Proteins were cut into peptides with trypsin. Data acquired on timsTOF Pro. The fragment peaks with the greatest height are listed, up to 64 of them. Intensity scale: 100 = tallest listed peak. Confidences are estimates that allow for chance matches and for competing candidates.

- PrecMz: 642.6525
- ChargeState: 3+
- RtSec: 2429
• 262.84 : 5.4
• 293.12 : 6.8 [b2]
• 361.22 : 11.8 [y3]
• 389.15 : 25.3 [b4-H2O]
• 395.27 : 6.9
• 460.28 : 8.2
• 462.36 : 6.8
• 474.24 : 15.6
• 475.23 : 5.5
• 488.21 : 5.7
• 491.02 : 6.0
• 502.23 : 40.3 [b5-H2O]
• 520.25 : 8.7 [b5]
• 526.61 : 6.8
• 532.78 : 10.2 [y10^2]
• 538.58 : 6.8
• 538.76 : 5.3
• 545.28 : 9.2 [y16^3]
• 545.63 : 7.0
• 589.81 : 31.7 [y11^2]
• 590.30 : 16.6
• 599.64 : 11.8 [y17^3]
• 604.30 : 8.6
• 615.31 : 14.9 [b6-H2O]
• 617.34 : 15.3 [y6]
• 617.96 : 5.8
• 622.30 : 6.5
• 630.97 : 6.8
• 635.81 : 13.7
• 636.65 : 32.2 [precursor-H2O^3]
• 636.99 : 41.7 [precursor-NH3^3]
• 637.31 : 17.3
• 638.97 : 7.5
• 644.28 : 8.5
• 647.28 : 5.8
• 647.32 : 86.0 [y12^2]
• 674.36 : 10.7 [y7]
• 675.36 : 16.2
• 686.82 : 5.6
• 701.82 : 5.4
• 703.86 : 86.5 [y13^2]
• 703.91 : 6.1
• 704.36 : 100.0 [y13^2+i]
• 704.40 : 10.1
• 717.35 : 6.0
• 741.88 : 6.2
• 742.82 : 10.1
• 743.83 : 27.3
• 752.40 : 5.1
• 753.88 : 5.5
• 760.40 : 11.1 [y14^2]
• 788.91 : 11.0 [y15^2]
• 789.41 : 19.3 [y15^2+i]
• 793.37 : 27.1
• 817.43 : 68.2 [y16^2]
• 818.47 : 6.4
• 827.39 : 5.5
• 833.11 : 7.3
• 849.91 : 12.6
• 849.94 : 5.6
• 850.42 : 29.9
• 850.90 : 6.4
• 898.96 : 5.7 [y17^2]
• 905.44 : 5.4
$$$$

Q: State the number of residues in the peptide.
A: 18 residues.

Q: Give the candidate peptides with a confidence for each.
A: EYGGLLDNRSFGGAQVSR
ID confidence: 0.99
Other contenders: none in contention